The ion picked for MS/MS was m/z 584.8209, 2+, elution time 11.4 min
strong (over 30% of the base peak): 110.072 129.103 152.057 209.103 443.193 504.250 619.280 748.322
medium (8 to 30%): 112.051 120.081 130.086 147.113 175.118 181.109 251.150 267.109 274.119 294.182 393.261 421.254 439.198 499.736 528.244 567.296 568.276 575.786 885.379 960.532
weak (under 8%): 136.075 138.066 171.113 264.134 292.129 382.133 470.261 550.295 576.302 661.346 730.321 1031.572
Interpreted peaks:
147.11 y1 +K
661.35 y6
960.53 y9 +TVV
1031.57 y10 +A
209.10 b2 +HA
129.10 y1-H2O
130.09 y1-NH3
181.11 a2
576.30 precursor-NH3^2+
110.07 immonium H
ID: HATVVVDQATK, 90%
Modifications: none; Formula: C50H85N15O17; Calculated monoisotopic mass: 1167.6248 Da; Explained intensity: 31%; Measured neutral mass: 1167.627 Da; Order taken from the database: T3-V5, V6-T10
Further peaks fit a co-eluting peptide: LGIHEDSQNR (2+), giving b2 171.11, y1 175.12, b4 421.25, y4 504.25, b5 550.30, y5 619.28, y6 748.32, y7 885.38

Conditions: The protease here was trypsin. Which instrument and fragmentation? Q Exactive and HCD.